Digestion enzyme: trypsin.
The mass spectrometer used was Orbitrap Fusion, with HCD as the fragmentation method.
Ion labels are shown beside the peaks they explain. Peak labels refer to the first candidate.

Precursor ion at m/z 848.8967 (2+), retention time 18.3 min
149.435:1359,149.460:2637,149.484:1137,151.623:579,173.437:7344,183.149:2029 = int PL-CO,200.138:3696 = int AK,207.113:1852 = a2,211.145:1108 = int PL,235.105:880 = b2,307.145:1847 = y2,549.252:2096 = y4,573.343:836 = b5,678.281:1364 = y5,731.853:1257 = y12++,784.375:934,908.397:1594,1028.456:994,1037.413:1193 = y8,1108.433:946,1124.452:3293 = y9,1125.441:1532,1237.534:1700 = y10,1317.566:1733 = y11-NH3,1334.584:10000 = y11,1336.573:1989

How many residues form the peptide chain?
Peptide length = 14 residues.

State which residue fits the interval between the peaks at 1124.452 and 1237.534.
It works out to 113.082, which fits leucine or isoleucine (L/I) (residue mass 113.084).

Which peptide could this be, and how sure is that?
1) YAKPLSETEENQC(cam)K	0.99

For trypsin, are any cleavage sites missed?
The peptide contains none.

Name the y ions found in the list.
y2, y4, y5, y8, y9, y10, y11 and y12.

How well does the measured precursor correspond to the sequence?
The mass error is +0.9 ppm, as the calculated m/z is 848.8960.